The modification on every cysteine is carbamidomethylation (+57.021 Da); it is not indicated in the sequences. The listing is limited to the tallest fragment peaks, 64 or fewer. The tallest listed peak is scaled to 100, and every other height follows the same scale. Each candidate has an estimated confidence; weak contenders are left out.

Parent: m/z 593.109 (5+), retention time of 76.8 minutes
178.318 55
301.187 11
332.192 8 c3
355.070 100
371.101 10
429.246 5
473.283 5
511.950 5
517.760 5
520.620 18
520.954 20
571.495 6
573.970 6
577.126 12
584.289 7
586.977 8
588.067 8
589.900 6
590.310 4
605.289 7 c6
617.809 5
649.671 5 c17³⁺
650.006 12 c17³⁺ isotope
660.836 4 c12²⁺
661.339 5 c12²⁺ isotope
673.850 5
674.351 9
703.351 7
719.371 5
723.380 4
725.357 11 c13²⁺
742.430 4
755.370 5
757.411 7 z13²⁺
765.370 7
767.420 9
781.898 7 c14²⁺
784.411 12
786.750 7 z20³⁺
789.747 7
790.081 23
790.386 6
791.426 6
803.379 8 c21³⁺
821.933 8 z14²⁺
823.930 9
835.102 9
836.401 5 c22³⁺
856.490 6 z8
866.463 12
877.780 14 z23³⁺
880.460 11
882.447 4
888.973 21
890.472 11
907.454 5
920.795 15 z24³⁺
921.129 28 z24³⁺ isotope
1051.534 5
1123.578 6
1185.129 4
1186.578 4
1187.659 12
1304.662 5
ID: KGEESGHVQTLHELRLDCDADVVILK
Certainty: 65%
Alternatives: KGEESGHVQTLHEIRLDCDADVVILK, probability 25%
Mass alone cannot separate the I and L versions.
Neutral mass: 2960.509 Da

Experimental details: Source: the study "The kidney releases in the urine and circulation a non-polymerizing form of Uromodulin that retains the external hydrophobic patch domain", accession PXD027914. Sample details: organism: Homo sapiens; method: Orbitrap Fusion Lumos, trypsin digest, EThcD. Proteins were subjected to digestion with trypsin. Precursors were fragmented using EThcD.